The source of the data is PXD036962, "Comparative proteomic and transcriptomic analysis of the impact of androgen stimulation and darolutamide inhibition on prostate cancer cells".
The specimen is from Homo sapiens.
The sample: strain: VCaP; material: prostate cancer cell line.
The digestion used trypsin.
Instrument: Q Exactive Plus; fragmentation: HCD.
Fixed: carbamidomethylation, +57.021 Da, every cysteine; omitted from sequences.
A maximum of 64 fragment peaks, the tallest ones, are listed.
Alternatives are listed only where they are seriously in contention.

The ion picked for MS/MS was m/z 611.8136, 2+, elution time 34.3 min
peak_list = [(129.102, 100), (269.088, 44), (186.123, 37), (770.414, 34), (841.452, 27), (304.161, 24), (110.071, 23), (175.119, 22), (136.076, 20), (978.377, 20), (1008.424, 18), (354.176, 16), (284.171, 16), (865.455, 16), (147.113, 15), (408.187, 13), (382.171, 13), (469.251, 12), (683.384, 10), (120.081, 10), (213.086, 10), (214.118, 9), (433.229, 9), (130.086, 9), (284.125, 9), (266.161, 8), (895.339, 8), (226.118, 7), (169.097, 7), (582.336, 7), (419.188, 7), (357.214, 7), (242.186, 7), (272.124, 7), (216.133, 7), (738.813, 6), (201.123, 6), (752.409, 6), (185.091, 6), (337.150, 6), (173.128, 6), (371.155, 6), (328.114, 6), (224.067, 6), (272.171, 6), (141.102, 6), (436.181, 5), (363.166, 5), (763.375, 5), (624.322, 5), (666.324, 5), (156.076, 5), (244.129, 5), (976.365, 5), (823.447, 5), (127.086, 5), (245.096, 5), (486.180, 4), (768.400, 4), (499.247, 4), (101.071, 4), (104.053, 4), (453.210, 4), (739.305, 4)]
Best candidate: D[-18.0106]GNLASTLGQHK - 0.85; or other - 0.15
Mods: dehydration on D1
Molecular formula: C51H83N17O18
Precursor error: +2.0 ppm
Explained intensity: 48%
Cleavages seen: 8 of 11
Fragment ions:
- 147.113: y(1)
- 284.171: y(2)
- 469.251: y(4)
- 582.336: y(5)
- 683.384: y(6)
- 770.414: y(7)
- 841.452: y(8)
- 269.088: b(3)
- 382.171: b(4)
- 453.210: b(5)
- 129.102: y(1)-H2O
- 130.086: y(1)-NH3
- 266.161: y(2)-H2O
- 752.409: y(7)-H2O
- 823.447: y(8)-H2O
- 436.181: b(5)-NH3
- 354.176: a(4)
- 101.071: imm(Q)
- 110.071: imm(H)